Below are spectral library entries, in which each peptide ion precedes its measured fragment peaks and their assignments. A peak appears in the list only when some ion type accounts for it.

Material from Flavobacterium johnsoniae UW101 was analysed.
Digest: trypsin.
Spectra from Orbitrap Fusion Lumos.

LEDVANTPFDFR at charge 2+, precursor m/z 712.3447
143.12	2	int. VA-CO
158.09	2	y1-NH3
171.11	3	int. VA
175.12	10	y1
186.09	2	int. AN
187.11	19	int. DV-CO
188.10	2	int. NT-CO
215.10	7	int. DV
215.14	45	a2
216.10	3	int. NT
227.07	3	int. ED-H2O
243.13	36	b2
245.08	9	int. ED
285.15	1	int. VAN
286.14	6	int. DVA
287.13	3	int. ANT
305.16	3	y2-NH3
322.19	100	y2
326.13	5	int. EDV-H2O
340.15	2	b3-H2O
344.14	6	int. EDV
358.16	77	b3
360.16	6	int. PFD
400.18	2	int. DVAN
415.18	5	int. EDVA
429.23	13	a4
437.21	4	y3
457.23	5	b4
500.27	3	a5
510.25	2	b5-H2O
528.27	3	b5
663.32	2	y5-H2O
664.31	10	y5-NH3
681.33	56	y5
726.33	2	b7-NH3
782.38	25	y6
878.41	8	y7-H2O
879.40	13	y7-NH3
896.42	54	y7
949.45	10	y8-H2O
950.44	16	y8-NH3
967.46	96	y8
1049.50	2	y9-NH3
1050.51	2	y9-NH3 iso1
1066.53	21	y9
1163.54	4	y10-H2O
1164.53	7	y10-NH3
1181.55	43	y10
1292.60	2	y11-H2O
1293.58	2	y11-NH3
1310.60	5	y11
Assignment confidence: near certain

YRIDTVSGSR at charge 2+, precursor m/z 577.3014
112.09	31	R-NH3 immonium
136.08	63	Y immonium
158.09	17	y1-NH3
175.12	58	y1
302.15	11	y3-NH3
303.14	69	b2-NH3
320.17	13	b2
389.18	11	y4-NH3
505.27	13	y5
548.28	58	b4
568.30	42	prec-H2O++
606.32	84	y6
721.35	45	y7
834.43	100	y8
973.50	19	y9-NH3
979.48	15	b9
Assignment confidence: near certain

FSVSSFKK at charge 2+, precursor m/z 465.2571
120.08	100	F immonium
129.10	29	y1-H2O
130.09	4	y1-NH3
147.11	8	y1
159.11	8	int. SV-CO
187.11	5	int. SV
207.11	39	a2
217.10	9	b2-H2O
235.11	17	b2
256.13	4	int. SVS-H2O
257.20	2	y2-H2O
274.14	4	int. SVS
275.21	13	y2
276.17	11	int. FK
316.17	3	b3-H2O
393.21	2	a4
403.20	2	b4-H2O
421.21	4	b4
422.27	7	y3
490.23	2	b5-H2O
509.31	9	y4
578.33	4	y5-H2O
596.34	40	y5
677.40	3	y6-H2O
695.41	35	y6
764.42	3	y7-H2O
782.44	46	y7
Assignment confidence: near certain

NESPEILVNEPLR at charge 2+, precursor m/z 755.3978
175.12	6	y1
199.11	5	int. PE-CO
216.10	12	a2
226.08	13	b2-H2O
227.07	13	b2-NH3
227.10	23	int. PE
244.09	43	b2
296.12	5	int. ESP-H2O
313.11	5	b3-H2O
314.10	10	b3-NH3
314.13	12	int. ESP
331.12	16	b3
340.19	14	int. PEI
368.23	4	y3-NH3
385.26	15	y3
427.22	5	int. SPEI
453.27	5	int. PEIL
514.30	6	y4
590.34	7	y10++
628.34	27	y5
727.41	32	y6
840.49	59	y7
953.57	31	y8
1082.62	12	y9
1179.67	100	y10
1266.70	27	y11
Assignment confidence: near certain

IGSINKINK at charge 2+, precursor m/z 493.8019
101.11	5	K immonium
129.10	47	y1-H2O
130.09	22	y1-NH3
143.12	24	a2
147.11	38	y1
171.11	41	b2
228.13	8	int. IN
240.13	21	b3-H2O
243.15	22	y2-H2O
258.14	38	b3
261.16	30	y2
356.23	14	y3-H2O
374.24	13	y3
408.75	18	y7++
428.25	16	y8-H2O++
437.26	62	y8++
502.33	16	y4
595.35	14	b6-H2O
599.35	17	y5-NH3
613.37	31	b6
616.38	43	y5
708.44	14	b7-H2O
729.46	13	y6
816.49	23	y7
840.49	11	b8
873.51	100	y8
Assignment confidence: near certain